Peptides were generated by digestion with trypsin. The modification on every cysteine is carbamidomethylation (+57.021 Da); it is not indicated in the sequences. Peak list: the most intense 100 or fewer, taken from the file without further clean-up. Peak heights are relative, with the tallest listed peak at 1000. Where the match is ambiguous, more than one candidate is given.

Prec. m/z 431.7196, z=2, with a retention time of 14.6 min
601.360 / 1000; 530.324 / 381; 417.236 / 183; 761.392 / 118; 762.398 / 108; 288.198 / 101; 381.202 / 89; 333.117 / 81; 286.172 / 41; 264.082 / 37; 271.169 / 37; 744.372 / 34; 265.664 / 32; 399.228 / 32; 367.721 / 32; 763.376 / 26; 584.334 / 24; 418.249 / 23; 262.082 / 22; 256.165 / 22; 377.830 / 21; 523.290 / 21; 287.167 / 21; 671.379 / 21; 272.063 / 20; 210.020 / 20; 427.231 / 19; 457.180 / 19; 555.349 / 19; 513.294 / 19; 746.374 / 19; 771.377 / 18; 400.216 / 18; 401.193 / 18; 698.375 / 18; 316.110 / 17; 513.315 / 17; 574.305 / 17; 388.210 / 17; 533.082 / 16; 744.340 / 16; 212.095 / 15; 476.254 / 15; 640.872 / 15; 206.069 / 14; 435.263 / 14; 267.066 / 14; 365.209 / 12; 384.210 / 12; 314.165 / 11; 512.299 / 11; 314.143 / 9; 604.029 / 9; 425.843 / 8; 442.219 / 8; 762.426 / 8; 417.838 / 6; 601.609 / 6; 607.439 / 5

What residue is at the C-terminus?
Arginine [R].

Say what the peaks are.
| m/z | ion |
|---|---|
| 601.360 | y5+ |
| 530.324 | y4+ |
| 417.236 | y3+ |
| 761.392 | y6+ |
| 762.398 | y6+ iso1 |
| 288.198 | y2+ |
| 381.202 | y6++ |
| 333.117 | b3+ |
| 271.169 | y2-NH3+ |
| 744.372 | y6-NH3+ |
| 265.664 | y4++ |
| 399.228 | y3-H2O+ |
| 584.334 | y5-NH3+ |
| 262.082 | b2+ |
| 513.294 | y4-NH3+ |
| 400.216 | y3-NH3+ |
| 314.165 | AIE internal |

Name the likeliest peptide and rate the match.
- TCAIELR [probable]

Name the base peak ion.
The signal at m/z 601.360 is annotated y5+: the last 5 residues (AIELR), charge 1+.

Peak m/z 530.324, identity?
The annotation at m/z 530.324 is y4+, which stands for the last 4 residues (IELR), charge 1+.

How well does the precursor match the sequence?
The m/z calculates to 431.7262, so the error is -15.3 ppm.

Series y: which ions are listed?
y2, y3, y4, y5 and y6.